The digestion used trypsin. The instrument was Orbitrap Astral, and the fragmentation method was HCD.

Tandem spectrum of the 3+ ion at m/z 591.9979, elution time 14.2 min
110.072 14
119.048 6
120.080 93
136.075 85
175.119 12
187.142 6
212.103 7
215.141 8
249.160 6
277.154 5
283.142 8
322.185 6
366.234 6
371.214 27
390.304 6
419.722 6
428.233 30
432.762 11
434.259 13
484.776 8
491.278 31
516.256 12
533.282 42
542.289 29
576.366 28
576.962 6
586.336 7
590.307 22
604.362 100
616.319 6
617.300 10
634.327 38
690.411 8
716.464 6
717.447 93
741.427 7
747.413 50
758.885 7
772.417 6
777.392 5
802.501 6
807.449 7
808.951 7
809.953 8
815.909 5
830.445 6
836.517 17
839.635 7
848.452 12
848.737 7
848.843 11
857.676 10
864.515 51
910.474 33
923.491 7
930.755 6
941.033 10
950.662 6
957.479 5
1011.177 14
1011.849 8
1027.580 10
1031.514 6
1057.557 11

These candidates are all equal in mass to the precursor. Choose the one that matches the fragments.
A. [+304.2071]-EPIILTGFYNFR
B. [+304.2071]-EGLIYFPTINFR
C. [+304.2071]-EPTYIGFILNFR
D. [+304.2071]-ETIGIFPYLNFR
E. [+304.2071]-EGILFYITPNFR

E

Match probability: 99%
Ions assigned: 120.080 (immonium F), 136.075 (immonium Y), 175.119 (y1), 187.142 (int. IT-CO), 212.103 (int. PN), 215.141 (int. IT), 249.160 (int. YI-CO), 277.154 (int. YI), 322.185 (y2), 434.259 (b1), 491.278 (b2), 516.256 (y4-NH3), 533.282 (y4), 576.366 (a3), 604.362 (b3), 616.319 (y5-H2O), 617.300 (y5-NH3), 634.327 (y5), 717.447 (b4), 747.413 (y6), 836.517 (a5), 864.515 (b5), 910.474 (y7), 1027.580 (b6), 1057.557 (y8)